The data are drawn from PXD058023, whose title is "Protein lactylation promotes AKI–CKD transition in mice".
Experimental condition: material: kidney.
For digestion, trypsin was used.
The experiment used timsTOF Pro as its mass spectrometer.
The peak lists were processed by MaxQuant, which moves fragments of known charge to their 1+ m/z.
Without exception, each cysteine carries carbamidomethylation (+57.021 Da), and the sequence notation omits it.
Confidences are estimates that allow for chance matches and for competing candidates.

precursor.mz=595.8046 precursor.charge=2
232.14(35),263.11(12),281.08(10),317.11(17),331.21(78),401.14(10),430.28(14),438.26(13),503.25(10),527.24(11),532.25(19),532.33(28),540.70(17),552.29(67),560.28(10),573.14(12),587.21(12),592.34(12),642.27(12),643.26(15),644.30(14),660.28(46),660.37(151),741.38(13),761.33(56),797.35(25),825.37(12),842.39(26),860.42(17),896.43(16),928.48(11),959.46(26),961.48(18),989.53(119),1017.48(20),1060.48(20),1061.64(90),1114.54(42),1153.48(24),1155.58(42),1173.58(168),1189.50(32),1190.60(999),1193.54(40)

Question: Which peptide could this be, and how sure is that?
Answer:
- SNDK(hib)ETVVGR - 0.85

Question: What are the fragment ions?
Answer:
- 232.14: y2
- 317.11: b3
- 331.21: y3
- 430.28: y4
- 552.29: y9 2+
- 642.27: b5-H2O
- 643.26: b5-NH3
- 660.28: b5
- 660.37: y6
- 761.33: b6
- 842.39: b7-H2O
- 959.46: b8
- 989.53: y8
- 1190.60: prec

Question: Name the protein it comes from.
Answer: Cation-dependent mannose-6-phosphate receptor (M6pr, P24668), residues 97 to 106.

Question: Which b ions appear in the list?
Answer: b3, b5, b6 and b8.

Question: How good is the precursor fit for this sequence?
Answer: +0.6 ppm, based on a calculated m/z of 595.8042.

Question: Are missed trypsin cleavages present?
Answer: Count: 0.